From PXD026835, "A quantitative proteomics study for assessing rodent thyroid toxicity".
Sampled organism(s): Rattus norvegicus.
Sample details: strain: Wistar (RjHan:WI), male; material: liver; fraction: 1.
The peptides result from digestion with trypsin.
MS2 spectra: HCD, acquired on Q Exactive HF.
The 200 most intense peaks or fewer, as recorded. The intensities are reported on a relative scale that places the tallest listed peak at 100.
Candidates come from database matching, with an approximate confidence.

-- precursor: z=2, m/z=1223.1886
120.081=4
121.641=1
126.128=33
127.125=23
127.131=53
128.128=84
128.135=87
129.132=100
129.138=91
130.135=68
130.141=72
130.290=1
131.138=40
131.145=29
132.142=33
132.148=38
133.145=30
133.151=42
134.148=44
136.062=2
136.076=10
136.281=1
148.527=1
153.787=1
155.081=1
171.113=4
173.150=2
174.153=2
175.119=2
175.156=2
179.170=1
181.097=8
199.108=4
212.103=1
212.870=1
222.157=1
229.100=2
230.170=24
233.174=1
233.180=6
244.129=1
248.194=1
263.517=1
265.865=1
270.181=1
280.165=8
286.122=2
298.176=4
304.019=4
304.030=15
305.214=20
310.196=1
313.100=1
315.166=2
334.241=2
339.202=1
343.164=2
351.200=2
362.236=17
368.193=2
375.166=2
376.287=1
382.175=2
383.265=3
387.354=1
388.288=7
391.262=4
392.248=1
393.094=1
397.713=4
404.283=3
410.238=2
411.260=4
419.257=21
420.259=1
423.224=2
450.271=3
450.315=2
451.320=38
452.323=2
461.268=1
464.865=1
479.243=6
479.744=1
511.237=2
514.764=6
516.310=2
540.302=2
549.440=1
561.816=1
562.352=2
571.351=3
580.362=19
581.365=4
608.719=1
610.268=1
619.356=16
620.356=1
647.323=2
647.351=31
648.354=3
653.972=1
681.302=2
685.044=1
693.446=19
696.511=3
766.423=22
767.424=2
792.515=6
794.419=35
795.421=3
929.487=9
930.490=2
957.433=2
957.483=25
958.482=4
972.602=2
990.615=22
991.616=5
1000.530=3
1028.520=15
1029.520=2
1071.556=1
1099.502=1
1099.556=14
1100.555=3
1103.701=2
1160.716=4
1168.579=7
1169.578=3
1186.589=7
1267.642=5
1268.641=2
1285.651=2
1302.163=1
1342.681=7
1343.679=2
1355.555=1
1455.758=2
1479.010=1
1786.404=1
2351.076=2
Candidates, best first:
1. [TMTpro]-GGPMFYAASVGLPTVLEK[TMTpro] (secure)
Molecular formula: C101[13C]14H183N21[15N]4O30S
Error: -0.3 ppm
Matched intensity: 90%
Bond coverage: 16 of 17
Taxon: Rattus norvegicus
Ion assignments:
immonium F	120.08
reporter	126.13
reporter	127.13
reporter	127.13
reporter	128.13
reporter	128.14
reporter	129.13
reporter	129.14
reporter	130.14
reporter	130.14
reporter	131.14
reporter	131.15
reporter	132.14
reporter	132.15
reporter	133.15
reporter	133.15
reporter	134.15
immonium Y	136.08
internal-GP	155.08
internal-GL	171.11
internal-PT-18	181.10
internal-PT	199.11
internal-PM	229.10
internal-SVG	244.13
internal-VGL	270.18
internal-PTV-18	280.17
internal-GPM	286.12
internal-PTV	298.18
cleaved tag	305.21
internal-ASVG	315.17
a1	334.24
b1	362.24
internal-FYA	382.18
a2	391.26
internal-LPTV	411.26
b2	419.26
b2 M+1	420.26
y1	451.32
y1 M+1	452.32
b3	516.31
internal-PTVLE	540.30
y2-18	562.35
y2	580.36
y2 M+1	581.37
internal-PMFYA	610.27
a4	619.36
a4 M+1	620.36
b4	647.35
b4 M+1	648.35
internal-PMFYAA	681.30
y3	693.45
a5	766.42
a5 M+1	767.42
y4	792.52
b5	794.42
b5 M+1	795.42
a6	929.49
a6 M+1	930.49
b6	957.48
b6 M+1	958.48
y6-18	972.60
y6	990.62
y6 M+1	991.62
a7	1000.53
b7	1028.52
b7 M+1	1029.52
a8	1071.56
b8	1099.56
b8 M+1	1100.56
y7	1103.70
y8	1160.72
b9-18	1168.58
b9-18 M+1	1169.58
b9	1186.59
b10-18	1267.64
b10-18 M+1	1268.64
b10	1285.65
b11	1342.68
b11 M+1	1343.68
b12	1455.76